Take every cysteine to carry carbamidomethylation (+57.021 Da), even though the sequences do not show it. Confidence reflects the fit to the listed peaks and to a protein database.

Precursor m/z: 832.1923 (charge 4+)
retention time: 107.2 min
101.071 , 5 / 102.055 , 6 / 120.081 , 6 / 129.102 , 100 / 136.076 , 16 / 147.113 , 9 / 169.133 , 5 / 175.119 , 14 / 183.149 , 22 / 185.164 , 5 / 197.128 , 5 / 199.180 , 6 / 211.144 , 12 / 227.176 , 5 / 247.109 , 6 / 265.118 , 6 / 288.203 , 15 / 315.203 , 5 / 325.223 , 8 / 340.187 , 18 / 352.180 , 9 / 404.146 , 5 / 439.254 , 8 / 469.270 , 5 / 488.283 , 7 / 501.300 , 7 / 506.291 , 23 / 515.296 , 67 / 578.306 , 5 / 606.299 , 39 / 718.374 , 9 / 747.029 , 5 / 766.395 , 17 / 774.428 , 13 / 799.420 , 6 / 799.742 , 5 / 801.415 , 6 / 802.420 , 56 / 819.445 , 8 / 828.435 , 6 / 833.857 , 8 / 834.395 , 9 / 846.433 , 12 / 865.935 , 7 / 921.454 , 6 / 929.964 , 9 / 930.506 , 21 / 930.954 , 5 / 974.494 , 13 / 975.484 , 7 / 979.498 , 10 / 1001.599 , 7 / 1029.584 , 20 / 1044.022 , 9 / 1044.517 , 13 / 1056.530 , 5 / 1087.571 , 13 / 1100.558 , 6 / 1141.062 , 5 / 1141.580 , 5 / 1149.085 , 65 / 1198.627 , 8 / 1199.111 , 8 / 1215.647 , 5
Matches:
1. RAASGYPVKVPLEVQEADEAKLQQTEAELR, 99%
Modified residues: none; Chemical formula: C144H237N41O49; Matched intensity: 70%; Bonds covered: 18 of 29; Species: Homo sapiens; Measured neutral mass: 3324.740 Da; Residues whose order the peaks leave open: R1-Y6, A17-K21, T25-E26, A27-E28
Fragment ions: y1 at 175.119 | y2 at 288.203 | y4 at 488.283 | y6 at 718.374 | y7 at 846.433 | y8 at 974.494 | y9 at 1087.571 | y14 2+ at 801.415 | y15 2+ at 865.935 | y16 2+ at 929.964 | y17 2+ at 979.498 | y18 2+ at 1044.022 | y19 2+ at 1100.558 | y20 2+ at 1149.085 | y20 3+ at 766.395 | y21 2+ at 1198.627 | y21 3+ at 799.420 | b6 at 606.299 | b7 2+ at 352.180 | b8 at 802.420 | b9 at 930.506 | b10 at 1029.584 | b10 2+ at 515.296 | y16-NH3 2+ at 921.454 | b10-H2O 2+ at 506.291 | a6 at 578.306 | a8 at 774.428 | int. PV-CO at 169.133 | int. PL-CO at 183.149 | int. PV at 197.128 | int. PL at 211.144 | int. PVK at 325.223 | int. PLE at 340.187 | int. VPLE at 439.254 | imm. Q at 101.071 | imm. E at 102.055 | imm. Y at 136.076 | y18 2+ isotope at 1044.517

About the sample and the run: The sample derives from Homo sapiens. Conditions of this sample: strain: primary erythroid progenitor (CFU-E) cells; material: whole cell lysate; clinical group: healthy donor; treatment: unstimulated, growth factor deprived; method: label-free LC-MS/MS, Q Exactive. Protein cleavage by trypsin. Dissociation method: HCD.